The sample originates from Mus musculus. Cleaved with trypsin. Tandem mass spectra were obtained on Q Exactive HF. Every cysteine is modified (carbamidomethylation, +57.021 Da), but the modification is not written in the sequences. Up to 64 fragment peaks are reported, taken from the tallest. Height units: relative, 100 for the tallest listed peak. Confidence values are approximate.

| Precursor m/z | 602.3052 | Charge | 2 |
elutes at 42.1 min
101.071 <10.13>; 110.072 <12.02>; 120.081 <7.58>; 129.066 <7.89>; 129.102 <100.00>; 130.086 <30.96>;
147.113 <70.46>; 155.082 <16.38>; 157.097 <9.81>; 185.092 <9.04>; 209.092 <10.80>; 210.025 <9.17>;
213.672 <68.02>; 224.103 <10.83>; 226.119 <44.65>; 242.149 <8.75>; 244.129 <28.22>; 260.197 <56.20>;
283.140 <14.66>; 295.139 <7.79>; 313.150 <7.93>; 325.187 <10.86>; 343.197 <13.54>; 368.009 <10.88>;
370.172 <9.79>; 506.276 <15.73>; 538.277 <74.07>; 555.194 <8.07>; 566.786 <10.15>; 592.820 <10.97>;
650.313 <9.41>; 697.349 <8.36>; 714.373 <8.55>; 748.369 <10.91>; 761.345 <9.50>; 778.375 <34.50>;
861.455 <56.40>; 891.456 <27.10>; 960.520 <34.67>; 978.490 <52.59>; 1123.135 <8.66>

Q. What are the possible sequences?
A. AGPSLQM[+15.9949]QDLK (prob. 99%)

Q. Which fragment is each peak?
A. {"147.113": "y1", "260.197": "y2", "650.313": "y5", "778.375": "y6", "891.456": "y7", "978.490": "y8", "538.277": "y9^2+", "566.786": "y10^2+", "129.066": "b2", "226.119": "b3", "313.150": "b4", "129.102": "y1-H2O", "130.086": "y1-NH3", "714.373": "y6-CH4SO", "761.345": "y6-NH3", "506.276": "y9-CH4SO^2+", "295.139": "b4-H2O", "101.071": "a2", "155.082": "internal GP", "157.097": "internal PS-CO", "185.092": "internal PS", "242.149": "internal LQ"}

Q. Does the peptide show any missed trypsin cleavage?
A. None present.

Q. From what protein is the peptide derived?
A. Pre-mRNA cleavage complex 2 protein Pcf11 (Pcf11, G3X9Z4), residues 281 to 291.

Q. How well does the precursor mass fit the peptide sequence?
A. Taking 602.3055 as the calculated m/z, the error equals -0.6 ppm.